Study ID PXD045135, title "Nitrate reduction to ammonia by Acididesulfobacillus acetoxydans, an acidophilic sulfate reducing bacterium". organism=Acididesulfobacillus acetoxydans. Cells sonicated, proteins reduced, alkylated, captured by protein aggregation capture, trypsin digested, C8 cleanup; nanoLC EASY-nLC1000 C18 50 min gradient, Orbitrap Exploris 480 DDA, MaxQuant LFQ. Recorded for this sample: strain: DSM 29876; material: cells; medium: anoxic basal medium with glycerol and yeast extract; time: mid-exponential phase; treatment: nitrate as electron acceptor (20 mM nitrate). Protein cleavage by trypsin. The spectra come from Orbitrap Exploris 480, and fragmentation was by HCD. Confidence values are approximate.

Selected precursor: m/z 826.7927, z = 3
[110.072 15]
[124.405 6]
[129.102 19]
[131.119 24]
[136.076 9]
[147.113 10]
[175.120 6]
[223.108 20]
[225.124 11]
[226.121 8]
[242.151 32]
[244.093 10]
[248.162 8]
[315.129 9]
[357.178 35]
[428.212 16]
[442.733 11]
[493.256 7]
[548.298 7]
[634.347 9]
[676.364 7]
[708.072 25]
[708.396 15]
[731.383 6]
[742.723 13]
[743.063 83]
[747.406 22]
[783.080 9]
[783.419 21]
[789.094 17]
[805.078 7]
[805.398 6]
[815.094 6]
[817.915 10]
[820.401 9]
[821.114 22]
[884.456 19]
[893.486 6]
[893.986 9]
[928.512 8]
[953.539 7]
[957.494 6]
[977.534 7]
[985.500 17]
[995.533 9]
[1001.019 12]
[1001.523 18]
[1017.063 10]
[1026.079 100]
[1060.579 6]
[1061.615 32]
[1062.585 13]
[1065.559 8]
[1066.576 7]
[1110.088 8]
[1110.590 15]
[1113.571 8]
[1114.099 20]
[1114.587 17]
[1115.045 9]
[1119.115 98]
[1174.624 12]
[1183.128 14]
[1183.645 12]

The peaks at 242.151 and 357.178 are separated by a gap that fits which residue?
A gap of 115.027 fits aspartate (D), residue mass 115.027.

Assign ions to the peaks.
110.072 immonium H
129.102 y1-H2O+
136.076 immonium Y
147.113 y1+
225.124 b2-NH3+
242.151 b2+
244.093 internal QD
248.162 y2+
315.129 internal QDA
357.178 b3+
428.212 b4+
442.733 y8++
493.256 y9++
548.298 y5+
634.347 b11++
676.364 y6+
747.406 y7+
789.094 y21+++
821.114 precursor-NH3+++
884.456 y8+
893.486 b16-NH3++
893.986 b16-NH3++ M+1
977.534 y17++
985.500 y9+
1017.063 y18-H2O++
1026.079 y18++
1110.088 y20-H2O++
1110.590 y20-NH3++
1119.115 y20++
1174.624 y21-NH3++
1183.128 y21++

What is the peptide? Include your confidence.
IQDAPVYRPLNILTHAQTAQTK (high, 99%)